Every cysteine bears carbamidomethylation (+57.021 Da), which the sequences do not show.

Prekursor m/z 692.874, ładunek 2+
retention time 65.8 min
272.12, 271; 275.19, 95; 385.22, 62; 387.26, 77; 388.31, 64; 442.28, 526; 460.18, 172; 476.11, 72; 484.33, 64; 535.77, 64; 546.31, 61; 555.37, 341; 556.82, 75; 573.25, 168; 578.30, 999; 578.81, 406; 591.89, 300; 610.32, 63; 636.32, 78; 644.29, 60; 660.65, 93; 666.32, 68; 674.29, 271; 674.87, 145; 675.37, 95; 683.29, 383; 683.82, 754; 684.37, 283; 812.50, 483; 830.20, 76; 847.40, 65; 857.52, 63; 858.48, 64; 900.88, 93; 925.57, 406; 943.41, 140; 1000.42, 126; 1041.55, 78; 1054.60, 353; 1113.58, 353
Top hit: SDKELQELGLPR
Certainty: 0.99
Next best: none
Theoretical neutral mass: 1383.7358 Da
Share of listed intensity explained: 54%
Backbone bonds with an ion: 8 of 11
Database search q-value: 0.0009
Neutral mass: 1383.733 Da
Residues the ladder does not order: S1-D2, Q6-E7, P11-R12
Fragment annotation:
- y2, 272.12
- y3, 385.22
- y4, 442.28
- y5, 555.37
- y7, 812.50
- y8, 925.57
- y9, 1054.60
- y10++, 591.89
- b4, 460.18
- b5, 573.25
- b8, 943.41
- b9, 1000.42
- b10, 1113.58
- y6-H2O, 666.32
- p-H2O++, 683.82

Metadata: The specimen is from Prymnesium parvum. Recorded for this sample: strain: 12B1; material: lyophilized cell pellet; extract: tryptic peptides (urea/SDS lysate). Protease: trypsin. Note that the data were acquired on Orbitrap Fusion with CID fragmentation. The fragment scans are low resolution (about ±0.5 m/z).